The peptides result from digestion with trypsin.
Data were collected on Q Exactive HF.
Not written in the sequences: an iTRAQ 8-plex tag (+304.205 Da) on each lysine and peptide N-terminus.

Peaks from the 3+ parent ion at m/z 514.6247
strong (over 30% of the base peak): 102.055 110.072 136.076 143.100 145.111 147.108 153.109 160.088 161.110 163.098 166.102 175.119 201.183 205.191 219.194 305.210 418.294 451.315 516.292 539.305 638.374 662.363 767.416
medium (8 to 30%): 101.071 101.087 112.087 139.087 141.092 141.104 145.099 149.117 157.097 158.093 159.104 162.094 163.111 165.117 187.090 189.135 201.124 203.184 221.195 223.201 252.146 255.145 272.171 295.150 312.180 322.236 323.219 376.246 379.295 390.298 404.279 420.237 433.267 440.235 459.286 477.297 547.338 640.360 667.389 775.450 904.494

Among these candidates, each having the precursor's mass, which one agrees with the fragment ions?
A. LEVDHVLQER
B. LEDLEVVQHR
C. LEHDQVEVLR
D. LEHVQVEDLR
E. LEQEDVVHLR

B, sequence LEDLEVVQHR.

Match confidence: near certain, 99%
Labelled peaks:
ion	m/z
immonium Q	101.071
immonium E	102.055
immonium H	110.072
immonium R-NH3	112.087
y1-NH3	158.093
y1	175.119
y2-NH3	295.150
cleaved tag	305.210
y2	312.180
a1	390.298
b1	418.294
y3	440.235
y4	539.305
b2	547.338
y5	638.374
b3	662.363
y6	767.416
b4	775.450
b5	904.494